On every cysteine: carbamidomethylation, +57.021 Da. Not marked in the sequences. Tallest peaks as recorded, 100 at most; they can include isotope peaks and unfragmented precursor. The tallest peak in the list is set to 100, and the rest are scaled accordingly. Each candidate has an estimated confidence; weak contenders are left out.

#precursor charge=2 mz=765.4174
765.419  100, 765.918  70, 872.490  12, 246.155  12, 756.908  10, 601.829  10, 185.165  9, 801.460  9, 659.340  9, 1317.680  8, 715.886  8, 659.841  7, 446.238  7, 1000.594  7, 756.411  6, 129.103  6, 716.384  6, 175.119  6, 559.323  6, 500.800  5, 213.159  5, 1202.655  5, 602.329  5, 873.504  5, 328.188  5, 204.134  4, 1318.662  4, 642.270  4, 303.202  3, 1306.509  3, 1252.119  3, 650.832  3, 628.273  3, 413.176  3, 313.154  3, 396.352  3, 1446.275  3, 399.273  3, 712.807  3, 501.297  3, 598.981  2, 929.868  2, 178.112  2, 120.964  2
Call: VLDSDKANKLAEAR 0.99
Chemical formula: C64H112N20O23
Calculated mass: 1528.8209 Da
Share of listed intensity explained: 85%
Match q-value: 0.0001
Precursor neutral mass: 1528.820 Da
Residues whose order the peaks leave open: S4-D5, N8-K9, A11-E12
Peaks accounted for: 765.419 [p 2+], 765.918 [p 2+ 13C], 872.490 [y8], 246.155 [y2], 756.908 [p-NH3 2+], 601.829 [y11 2+], 185.165 [a2], 801.460 [y7], 659.340 [y12 2+], 1317.680 [y12], 715.886 [y13 2+], 659.841 [y12 2+ 13C], 446.238 [y4], 1000.594 [y9], 756.411 [p-H2O 2+], 716.384 [y13 2+ 13C], 175.119 [y1], 559.323 [y5], 500.800 [y9 2+], 213.159 [b2], 1202.655 [y11], 602.329 [y11 2+ 13C], 328.188 [b3], 650.832 [y12-NH3 2+], 501.297 [y9 2+ 13C]

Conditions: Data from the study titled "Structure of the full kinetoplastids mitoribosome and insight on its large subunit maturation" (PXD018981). The study covers Leishmania tarentolae and Trypanosoma cruzi cruzi. The proteins underwent trypsin digestion. Instrument used: Q Exactive.